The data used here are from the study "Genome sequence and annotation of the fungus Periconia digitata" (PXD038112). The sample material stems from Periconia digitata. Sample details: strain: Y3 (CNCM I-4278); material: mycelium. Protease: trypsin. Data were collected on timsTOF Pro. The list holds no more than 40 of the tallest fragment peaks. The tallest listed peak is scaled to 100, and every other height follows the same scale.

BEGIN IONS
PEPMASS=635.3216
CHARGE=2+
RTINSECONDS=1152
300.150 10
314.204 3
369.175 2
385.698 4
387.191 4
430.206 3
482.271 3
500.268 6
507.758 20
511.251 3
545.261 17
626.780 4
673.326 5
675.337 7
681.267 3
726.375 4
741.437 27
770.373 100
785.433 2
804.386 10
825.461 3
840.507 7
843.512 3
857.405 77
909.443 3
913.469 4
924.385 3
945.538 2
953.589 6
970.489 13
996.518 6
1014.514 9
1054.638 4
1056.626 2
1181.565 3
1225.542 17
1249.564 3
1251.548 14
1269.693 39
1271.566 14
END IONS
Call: ADLLSPQPSDAR
Confidence: 90%
Modified residues: none
Elemental formula: C53H88N16O20
Calculated monoisotopic mass: 1268.6361 Da
Mass error: -5.8 ppm
Matched intensity: 51%
Cleavages seen: 5 of 11
Species: Periconia digitata
Stretches of unproven order: A1-L3, P8-R12
Peaks accounted for: y7 at 770.373 | y8 at 857.405 | y5 at 545.261 | y9 at 970.489 | b3 at 300.150 | b5 at 500.268 | y6 at 673.326 | y7(2+) at 385.698 | y11-NH3 at 1181.565 | internal LLS at 314.204 | y4-H2O at 430.206